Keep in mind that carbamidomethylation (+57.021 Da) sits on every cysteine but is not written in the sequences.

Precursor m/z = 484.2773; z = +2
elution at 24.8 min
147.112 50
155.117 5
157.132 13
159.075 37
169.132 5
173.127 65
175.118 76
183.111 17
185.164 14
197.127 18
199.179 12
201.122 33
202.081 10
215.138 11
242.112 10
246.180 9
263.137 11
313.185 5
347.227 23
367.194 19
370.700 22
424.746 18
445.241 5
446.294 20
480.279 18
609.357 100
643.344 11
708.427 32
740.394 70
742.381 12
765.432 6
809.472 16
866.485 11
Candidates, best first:
1. TGTVYVTVK [99%]
Modifications: none; Formula: C44H74N10O14; Precursor mass error: +1.5 ppm; Explained intensity: 59%; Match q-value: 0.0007; Precursor neutral mass: 966.540 Da; Order not fixed by the main ion series: none
Identified fragments:
ion	m/z
y1	147.112
b2	159.075
internal-TV-CO	173.127
internal-TV-H2O	183.111
internal-TV	201.122
y4-NH3^2+	215.138
b3-H2O	242.112
y2	246.180
internal-VY	263.137
y3	347.227
y8-H2O^2+	424.746
y4	446.294
y5	609.357
y6	708.427
y7	809.472
y8	866.485

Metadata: The digesting enzyme was trypsin. MS/MS acquired on Q Exactive HF.